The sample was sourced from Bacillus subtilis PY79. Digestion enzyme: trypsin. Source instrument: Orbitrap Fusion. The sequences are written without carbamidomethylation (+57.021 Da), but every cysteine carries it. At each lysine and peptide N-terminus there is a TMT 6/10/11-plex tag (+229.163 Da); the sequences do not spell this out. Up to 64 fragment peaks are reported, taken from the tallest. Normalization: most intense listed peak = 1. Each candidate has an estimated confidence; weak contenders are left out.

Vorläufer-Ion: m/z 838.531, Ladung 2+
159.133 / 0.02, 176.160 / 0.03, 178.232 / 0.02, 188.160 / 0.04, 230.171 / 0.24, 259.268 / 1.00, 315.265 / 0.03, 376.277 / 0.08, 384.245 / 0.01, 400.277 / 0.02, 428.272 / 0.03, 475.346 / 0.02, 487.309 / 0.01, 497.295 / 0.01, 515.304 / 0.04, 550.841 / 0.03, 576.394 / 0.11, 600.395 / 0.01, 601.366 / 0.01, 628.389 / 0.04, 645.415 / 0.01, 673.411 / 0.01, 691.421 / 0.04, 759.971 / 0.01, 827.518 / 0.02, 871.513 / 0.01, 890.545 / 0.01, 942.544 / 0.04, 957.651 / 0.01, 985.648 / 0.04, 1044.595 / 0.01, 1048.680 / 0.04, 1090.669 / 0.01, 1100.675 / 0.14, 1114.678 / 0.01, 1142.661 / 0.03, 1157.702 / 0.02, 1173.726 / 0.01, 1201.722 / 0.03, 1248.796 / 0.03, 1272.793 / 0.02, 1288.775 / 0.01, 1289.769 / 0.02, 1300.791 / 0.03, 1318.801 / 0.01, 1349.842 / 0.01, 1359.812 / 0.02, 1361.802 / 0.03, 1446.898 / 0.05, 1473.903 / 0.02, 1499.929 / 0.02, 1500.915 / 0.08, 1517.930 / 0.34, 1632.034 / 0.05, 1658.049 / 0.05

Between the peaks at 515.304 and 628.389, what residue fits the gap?
Here the gap is 113.085, a match for leucine or isoleucine (L/I) with its residue mass of 113.084.

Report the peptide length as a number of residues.
Residues: 9.

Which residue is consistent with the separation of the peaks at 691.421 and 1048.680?
Gap 357.259: lysine (K) with a TMT 6/10/11-plex tag, residue mass 357.258.

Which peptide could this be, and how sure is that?
1) PTSLKDTVK	very high

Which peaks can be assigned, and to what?
230.171 cleaved tag; 1100.675 b6; 576.394 y3; 376.277 y1; 515.304 b3; 691.421 y4; 1048.680 y5; 985.648 b5; 628.389 b4; 1248.796 y7; 1201.722 b7; 550.841 b6^2+; 1300.791 b8; 428.272 b2; 475.346 y2; 400.277 a2; 1272.793 a8; 673.411 y4-18; 1349.842 y8; 487.309 a3; 600.395 a4; 957.651 a5; 1173.726 a7; 601.366 b7^2+; 497.295 b3-18

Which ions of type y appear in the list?
y1, y2, y3, y4, y5, y7 and y8.

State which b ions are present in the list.
b2, b3, b4, b5, b6, b7 and b8.